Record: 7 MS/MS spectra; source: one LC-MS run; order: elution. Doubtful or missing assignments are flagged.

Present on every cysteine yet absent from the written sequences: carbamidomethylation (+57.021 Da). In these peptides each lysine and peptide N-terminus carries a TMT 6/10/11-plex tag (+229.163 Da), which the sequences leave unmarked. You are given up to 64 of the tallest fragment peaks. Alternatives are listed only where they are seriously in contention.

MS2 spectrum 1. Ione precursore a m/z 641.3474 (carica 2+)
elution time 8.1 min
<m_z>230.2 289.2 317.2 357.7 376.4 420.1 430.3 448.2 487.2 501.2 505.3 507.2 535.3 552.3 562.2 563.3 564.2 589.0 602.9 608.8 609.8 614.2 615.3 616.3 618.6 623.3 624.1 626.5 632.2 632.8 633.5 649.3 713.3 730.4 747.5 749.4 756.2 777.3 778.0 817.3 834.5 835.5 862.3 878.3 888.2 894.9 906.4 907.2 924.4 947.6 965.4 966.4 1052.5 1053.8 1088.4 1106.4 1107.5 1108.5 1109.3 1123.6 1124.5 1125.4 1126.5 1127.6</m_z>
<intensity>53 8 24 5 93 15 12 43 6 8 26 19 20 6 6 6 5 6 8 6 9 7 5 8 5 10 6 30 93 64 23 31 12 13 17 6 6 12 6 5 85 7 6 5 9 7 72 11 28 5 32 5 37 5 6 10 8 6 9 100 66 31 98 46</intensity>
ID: SMSNQEK (very likely)
Monoisotopic mass: 1280.6800 Da
Explained intensity: 46%
Labelled peaks: 289.2 [a(1)], 317.2 [b(1)], 376.4 [y(1)], 420.1 [a(2)], 430.3 [b(2)-H2O], 448.2 [b(2)], 505.3 [y(2)], 507.2 [a(3)], 535.3 [b(3)], 616.3 [y(3)-NH3], 632.2 [prec-H2O^2+], 649.3 [b(4)], 730.4 [y(4)-NH3], 747.5 [y(4)], 749.4 [a(5)], 777.3 [b(5)], 834.5 [y(5)], 835.5 [y(5) isotope], 906.4 [b(6)], 907.2 [b(6) isotope], 947.6 [y(6)-H2O], 965.4 [y(6)], 966.4 [y(6) isotope]

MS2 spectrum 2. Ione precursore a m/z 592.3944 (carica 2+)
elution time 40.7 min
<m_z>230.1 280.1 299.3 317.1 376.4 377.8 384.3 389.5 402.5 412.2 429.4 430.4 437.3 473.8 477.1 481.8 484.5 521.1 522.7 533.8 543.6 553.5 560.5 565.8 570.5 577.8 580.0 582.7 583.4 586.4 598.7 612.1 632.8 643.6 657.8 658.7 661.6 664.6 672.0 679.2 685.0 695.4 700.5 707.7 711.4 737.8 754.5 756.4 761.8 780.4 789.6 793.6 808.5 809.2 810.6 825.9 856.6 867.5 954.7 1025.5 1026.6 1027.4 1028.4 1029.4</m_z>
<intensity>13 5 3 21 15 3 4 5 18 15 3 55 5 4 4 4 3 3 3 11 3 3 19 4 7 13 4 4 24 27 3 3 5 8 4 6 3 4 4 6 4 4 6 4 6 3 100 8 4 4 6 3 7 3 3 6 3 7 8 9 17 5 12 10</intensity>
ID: SLPPIAK (toss-up) / SLPPLAK (toss-up)
These differ only by I and L, which have the same mass.
Labelled peaks, taking the likeliest candidate: 317.1 [b(1)], 376.4 [y(1)], 402.5 [a(2)], 412.2 [b(2)-H2O], 429.4 [y(2)-H2O], 430.4 [b(2)], 560.5 [y(3)], 583.4 [prec-H2O^2+], 754.5 [y(5)], 808.5 [b(6)], 867.5 [y(6)]

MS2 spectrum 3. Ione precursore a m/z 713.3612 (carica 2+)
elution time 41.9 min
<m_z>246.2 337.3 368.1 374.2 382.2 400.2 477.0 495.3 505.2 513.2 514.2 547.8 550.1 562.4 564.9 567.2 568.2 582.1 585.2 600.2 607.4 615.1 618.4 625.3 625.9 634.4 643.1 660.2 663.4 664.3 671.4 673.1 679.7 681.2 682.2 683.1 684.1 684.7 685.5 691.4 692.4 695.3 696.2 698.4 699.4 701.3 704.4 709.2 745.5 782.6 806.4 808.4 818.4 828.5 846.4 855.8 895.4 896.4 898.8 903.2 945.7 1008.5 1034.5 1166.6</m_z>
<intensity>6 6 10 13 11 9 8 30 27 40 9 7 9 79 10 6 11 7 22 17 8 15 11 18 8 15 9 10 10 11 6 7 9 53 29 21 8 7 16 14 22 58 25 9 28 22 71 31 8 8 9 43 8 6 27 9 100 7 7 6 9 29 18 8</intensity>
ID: no reliable match

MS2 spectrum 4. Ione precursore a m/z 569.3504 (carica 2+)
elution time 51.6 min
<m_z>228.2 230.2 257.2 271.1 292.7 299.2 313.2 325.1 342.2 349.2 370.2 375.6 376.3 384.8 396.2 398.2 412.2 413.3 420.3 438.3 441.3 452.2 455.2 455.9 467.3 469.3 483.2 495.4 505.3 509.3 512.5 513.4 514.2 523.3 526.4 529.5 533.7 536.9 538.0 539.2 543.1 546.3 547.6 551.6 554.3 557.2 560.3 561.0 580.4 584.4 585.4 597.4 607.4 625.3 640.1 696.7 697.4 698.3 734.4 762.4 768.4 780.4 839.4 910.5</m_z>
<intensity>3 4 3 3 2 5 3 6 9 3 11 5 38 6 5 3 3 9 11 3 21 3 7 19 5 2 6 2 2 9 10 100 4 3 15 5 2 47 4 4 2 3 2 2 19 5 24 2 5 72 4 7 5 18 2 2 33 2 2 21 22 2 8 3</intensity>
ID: none found

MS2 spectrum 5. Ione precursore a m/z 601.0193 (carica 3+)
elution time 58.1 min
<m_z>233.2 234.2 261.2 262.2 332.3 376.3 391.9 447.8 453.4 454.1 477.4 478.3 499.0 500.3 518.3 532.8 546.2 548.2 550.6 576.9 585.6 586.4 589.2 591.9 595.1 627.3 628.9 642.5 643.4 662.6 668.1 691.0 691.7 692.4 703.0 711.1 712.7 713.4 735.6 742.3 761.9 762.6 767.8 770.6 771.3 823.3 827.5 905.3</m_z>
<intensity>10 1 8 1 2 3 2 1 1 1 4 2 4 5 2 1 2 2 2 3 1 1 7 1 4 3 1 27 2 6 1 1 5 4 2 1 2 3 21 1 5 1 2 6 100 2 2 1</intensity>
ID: unidentified

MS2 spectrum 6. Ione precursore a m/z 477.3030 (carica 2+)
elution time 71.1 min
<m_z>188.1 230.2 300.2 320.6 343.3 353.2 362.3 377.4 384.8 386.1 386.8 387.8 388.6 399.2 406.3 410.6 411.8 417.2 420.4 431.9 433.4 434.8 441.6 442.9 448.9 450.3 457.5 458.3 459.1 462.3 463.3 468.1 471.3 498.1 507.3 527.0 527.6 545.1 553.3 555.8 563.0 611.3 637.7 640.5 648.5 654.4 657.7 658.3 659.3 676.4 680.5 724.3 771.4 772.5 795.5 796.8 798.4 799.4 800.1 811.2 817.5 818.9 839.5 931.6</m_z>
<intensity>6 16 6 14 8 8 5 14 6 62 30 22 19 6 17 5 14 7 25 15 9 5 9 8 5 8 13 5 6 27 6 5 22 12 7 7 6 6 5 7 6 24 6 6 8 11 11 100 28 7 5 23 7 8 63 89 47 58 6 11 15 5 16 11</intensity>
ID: unassigned

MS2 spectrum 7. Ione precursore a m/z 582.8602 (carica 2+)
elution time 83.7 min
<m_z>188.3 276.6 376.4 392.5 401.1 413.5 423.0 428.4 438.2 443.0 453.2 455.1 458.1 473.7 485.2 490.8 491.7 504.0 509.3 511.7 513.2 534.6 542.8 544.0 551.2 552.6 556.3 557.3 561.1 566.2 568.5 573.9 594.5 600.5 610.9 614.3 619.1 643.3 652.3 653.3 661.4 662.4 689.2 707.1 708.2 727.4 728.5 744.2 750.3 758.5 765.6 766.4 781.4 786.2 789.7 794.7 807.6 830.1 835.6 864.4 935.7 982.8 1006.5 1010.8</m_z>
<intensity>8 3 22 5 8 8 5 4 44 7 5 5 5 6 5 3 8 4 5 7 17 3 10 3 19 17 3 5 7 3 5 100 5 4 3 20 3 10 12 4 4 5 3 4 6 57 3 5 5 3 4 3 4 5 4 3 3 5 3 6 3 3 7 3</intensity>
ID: unknown

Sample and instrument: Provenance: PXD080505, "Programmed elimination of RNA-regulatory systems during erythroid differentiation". The study's record names Homo sapiens and Mus musculus. enzyme=trypsin. Acquired with CID fragmentation. Low-resolution MS/MS; allow 0.5 m/z on fragment masses.